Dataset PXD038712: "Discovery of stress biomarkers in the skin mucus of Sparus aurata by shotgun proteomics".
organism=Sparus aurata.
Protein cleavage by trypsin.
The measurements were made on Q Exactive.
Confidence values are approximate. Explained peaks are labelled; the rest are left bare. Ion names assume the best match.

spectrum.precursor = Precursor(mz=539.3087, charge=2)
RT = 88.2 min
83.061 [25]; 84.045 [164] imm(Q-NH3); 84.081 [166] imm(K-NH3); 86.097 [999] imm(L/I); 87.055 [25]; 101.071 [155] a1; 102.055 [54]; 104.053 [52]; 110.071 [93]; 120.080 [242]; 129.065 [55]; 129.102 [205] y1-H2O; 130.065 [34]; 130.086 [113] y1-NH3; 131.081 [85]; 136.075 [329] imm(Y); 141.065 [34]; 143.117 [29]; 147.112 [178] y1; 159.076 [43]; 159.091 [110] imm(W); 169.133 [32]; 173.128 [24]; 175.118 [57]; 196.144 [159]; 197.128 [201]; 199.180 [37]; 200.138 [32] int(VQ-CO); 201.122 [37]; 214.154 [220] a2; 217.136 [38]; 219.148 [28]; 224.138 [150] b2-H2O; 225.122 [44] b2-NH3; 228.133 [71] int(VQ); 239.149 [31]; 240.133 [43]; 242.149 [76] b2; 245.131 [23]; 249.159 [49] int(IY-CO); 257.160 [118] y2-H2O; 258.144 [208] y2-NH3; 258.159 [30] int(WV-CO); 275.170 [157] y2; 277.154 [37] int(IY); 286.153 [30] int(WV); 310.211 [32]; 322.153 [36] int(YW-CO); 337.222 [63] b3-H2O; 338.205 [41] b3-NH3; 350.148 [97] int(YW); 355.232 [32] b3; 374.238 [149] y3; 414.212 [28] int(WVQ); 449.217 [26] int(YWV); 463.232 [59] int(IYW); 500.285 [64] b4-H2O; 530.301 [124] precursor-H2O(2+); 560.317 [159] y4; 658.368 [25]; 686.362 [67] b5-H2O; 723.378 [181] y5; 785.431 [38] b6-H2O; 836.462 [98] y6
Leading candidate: QLIYWVQK, probability 99%
Modifications: none
Calculated monoisotopic mass: 1076.6019 Da
Intensity explained: 76%
Organism: Sparus aurata
Measured neutral mass: 1076.603 Da